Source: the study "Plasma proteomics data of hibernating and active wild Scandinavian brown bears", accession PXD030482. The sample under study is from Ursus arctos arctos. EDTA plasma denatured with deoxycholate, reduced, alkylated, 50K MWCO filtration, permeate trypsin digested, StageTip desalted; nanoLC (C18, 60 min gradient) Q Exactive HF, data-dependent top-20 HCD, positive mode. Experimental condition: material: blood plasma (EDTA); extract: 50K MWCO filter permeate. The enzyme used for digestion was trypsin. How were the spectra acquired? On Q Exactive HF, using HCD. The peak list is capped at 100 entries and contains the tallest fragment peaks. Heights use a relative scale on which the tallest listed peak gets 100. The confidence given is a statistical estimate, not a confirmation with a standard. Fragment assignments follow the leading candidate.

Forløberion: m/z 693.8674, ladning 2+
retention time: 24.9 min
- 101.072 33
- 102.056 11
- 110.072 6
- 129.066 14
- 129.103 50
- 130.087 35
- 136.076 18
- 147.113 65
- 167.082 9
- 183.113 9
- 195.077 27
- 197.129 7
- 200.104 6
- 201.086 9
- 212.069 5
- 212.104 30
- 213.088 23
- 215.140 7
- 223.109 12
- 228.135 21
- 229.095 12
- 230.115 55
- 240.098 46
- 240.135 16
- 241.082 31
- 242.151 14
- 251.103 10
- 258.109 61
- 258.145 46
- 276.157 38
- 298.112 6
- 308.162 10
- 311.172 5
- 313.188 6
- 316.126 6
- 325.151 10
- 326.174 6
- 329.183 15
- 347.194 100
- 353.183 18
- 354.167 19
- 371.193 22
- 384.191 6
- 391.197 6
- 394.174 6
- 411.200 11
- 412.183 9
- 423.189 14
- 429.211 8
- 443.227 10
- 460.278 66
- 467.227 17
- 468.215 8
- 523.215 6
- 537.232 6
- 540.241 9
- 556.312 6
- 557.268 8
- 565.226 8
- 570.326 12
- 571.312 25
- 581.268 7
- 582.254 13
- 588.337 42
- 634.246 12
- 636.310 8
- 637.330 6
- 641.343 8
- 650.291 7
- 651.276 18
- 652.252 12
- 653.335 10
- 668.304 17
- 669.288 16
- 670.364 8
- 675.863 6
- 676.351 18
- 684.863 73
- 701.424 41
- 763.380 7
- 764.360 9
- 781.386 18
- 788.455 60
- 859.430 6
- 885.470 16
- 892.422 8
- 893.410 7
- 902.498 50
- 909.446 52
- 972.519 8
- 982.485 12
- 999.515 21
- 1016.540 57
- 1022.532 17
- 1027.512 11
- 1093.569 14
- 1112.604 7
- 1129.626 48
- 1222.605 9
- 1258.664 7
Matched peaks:
y1	147.113
y2	276.157
y3	347.194
y4	460.278
y5	588.337
y6	701.424
y7	788.455
y8	902.498
y9	1016.540
y10	1129.626
y11	1258.664
b2	258.109
b3	371.193
y1-H2O	129.103
y1-NH3	130.087
y2-H2O	258.145
y3-H2O	329.183
y5-H2O	570.326
y5-NH3	571.312
y8-NH3	885.470
y9-NH3	999.515
y10-NH3	1112.604
y10-H2O++	556.312
b2-H2O	240.098
b2-NH3	241.082
b3-H2O	353.183
b3-NH3	354.167
b4-H2O	467.227
b4-NH3	468.215
b5-H2O	581.268
b5-NH3	582.254
b6-H2O	668.304
b6-NH3	669.288
b7-H2O	781.386
b8-H2O	909.446
b9-H2O	1022.532
b10-H2O	1093.569
b11-H2O	1222.605
a1	101.072
a2	230.115
precursor-H2O++	684.863
internal AE	201.086
internal LN	228.135
internal NN	229.095
internal LQ	242.151
internal QIA	313.188
internal NNS	316.126
internal LNNS	429.211
internal NSLQ	443.227
imm. E	102.056
Peptide matches:
- QELNNSLQIAEK (confidence 99%)
Modifications: none
Chemical formula: C58H99N17O22
Theoretical neutral mass: 1385.7151 Da
Share of listed intensity explained: 74%
Backbone bonds with an ion: 11 of 11
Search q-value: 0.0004
Precursor neutral mass: 1385.720 Da